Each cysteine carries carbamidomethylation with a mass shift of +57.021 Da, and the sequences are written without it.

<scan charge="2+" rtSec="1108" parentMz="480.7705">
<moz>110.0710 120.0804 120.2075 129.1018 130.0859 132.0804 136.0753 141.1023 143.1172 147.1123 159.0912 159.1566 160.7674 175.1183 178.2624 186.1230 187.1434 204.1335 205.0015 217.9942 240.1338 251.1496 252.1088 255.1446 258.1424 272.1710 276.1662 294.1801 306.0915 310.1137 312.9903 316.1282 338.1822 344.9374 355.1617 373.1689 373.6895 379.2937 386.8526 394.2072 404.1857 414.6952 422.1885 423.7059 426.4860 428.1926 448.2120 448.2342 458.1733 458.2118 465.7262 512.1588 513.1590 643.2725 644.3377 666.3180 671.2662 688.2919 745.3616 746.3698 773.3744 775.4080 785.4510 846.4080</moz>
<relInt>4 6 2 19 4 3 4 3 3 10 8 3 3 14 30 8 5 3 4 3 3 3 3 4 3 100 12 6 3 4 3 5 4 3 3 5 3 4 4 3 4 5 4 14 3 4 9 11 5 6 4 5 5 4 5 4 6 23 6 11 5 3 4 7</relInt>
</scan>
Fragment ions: 129.1018 y1-H2O+, 130.0859 y1-NH3+, 147.1123 y1+, 186.1230 b2+, 204.1335 y2+
Candidate peptides:
* KGILTEDGK	70%
Measured neutral mass: 959.526 Da

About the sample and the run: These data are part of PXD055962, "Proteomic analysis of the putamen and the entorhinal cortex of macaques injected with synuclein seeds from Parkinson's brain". The sample: organism: Papio (baboon). The digestion used trypsin. Instrument used: Orbitrap Fusion Lumos. Fragmentation used: HCD.